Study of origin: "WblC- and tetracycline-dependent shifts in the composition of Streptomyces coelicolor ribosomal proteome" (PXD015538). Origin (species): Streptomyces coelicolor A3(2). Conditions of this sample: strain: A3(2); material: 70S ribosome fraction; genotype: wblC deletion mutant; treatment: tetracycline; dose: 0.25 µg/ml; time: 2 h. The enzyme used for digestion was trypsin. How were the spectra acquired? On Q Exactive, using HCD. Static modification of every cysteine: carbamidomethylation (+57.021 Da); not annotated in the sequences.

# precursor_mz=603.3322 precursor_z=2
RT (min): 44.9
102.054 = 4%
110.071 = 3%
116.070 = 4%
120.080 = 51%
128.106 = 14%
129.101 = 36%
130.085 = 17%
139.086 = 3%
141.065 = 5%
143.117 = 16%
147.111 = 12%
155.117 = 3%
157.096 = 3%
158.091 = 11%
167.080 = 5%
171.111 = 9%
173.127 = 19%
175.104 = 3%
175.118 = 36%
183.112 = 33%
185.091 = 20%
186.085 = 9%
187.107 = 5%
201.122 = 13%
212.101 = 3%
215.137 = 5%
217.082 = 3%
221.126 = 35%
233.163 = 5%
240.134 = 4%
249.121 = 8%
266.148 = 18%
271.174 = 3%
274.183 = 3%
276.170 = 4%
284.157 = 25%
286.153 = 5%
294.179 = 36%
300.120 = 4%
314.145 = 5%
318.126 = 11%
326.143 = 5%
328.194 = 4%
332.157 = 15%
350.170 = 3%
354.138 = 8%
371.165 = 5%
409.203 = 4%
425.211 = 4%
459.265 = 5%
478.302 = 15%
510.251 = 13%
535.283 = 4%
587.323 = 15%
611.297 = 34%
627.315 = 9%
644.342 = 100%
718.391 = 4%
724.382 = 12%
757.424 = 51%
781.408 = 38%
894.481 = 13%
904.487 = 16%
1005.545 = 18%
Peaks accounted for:
120.080	F immonium
143.117	internal-LG-CO
158.091	y(1)-NH3+
171.111	internal-LG
173.127	a(2)+
175.118	y(1)+
183.112	b(2)-H2O+
186.085	internal-AN
201.122	b(2)+
221.126	internal-TF-CO
249.121	internal-TF
274.183	y(2)+
284.157	b(3)-H2O+
314.145	internal-GANA
328.194	y(3)-NH3+
332.157	internal-TTF-H2O
350.170	internal-TTF
459.265	y(4)+
587.323	y(6)+
627.315	y(7)-NH3+
644.342	y(7)+
757.424	y(8)+
904.487	y(9)+
1005.545	y(10)+
Top hit: VTTFLGGANAVR, 99%
PTMs: none; Theoretical neutral mass: 1204.6564 Da; Matched intensity: 56%; Source protein: Glycosyltransferase (SCO6756, Q9X7V1); Protein positions: 144-155; Observed mass: 1204.650 Da; Stretches of unproven order: V1-T2, G7-A8, N9-A10